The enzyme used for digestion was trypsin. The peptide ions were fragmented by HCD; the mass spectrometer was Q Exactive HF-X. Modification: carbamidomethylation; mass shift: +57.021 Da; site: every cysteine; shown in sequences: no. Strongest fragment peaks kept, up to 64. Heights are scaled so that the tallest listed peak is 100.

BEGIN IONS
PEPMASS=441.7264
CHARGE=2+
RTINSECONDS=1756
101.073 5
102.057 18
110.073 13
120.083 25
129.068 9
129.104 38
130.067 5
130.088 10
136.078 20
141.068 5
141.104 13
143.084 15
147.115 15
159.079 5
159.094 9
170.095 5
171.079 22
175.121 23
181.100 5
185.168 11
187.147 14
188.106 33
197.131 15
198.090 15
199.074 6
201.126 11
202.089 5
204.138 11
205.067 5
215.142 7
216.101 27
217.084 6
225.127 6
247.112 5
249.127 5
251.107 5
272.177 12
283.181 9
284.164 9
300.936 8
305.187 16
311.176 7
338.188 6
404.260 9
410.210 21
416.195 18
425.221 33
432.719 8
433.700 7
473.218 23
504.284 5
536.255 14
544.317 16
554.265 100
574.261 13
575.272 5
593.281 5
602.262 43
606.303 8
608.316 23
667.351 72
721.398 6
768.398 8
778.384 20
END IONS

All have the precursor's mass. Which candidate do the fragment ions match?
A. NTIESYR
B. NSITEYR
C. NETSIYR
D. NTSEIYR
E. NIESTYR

NTIESYR, listed as A.

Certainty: very strong
Peaks accounted for:
554.265	y4
667.351	y5
188.106	a2
425.221	y3
216.101	b2
175.121	y1
136.078	Y immonium
102.057	E immonium
198.090	b2-H2O
536.255	y4-H2O
768.398	y6
432.719	precursor-H2O^2
311.176	b3-H2O
338.188	y2
199.074	b2-NH3